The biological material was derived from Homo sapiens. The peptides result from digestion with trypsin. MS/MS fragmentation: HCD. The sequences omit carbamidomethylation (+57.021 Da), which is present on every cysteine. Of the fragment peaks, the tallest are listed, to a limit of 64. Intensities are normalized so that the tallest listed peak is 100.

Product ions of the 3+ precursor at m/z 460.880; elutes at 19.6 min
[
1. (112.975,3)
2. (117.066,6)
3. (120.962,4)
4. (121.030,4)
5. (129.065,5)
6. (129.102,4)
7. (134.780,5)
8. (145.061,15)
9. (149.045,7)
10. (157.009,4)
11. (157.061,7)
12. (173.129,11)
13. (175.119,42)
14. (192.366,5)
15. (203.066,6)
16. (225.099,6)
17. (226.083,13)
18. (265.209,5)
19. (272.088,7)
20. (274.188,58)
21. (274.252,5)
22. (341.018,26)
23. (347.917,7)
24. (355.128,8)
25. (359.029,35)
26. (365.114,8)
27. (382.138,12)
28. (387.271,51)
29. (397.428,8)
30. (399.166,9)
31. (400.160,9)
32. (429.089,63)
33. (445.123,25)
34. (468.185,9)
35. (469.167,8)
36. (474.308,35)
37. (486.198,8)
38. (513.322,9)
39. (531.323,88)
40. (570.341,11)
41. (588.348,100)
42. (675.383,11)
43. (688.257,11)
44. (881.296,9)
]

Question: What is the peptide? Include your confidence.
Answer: QNSSSSDSGGSIVR
Estimated confidence: strong, 90%

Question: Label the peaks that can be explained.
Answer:
- 175.12: y(1)
- 274.19: y(2)
- 387.27: y(3)
- 474.31: y(4)
- 531.32: y(5)
- 588.35: y(6)
- 675.38: y(7)
- 513.32: y(5)-H2O
- 570.34: y(6)-H2O
- 225.10: b(2)-H2O
- 226.08: b(2)-NH3
- 399.17: b(4)-H2O
- 486.20: b(5)-H2O
- 688.26: b(7)-H2O
- 117.07: int SG-CO
- 145.06: int SG
- 203.07: int SD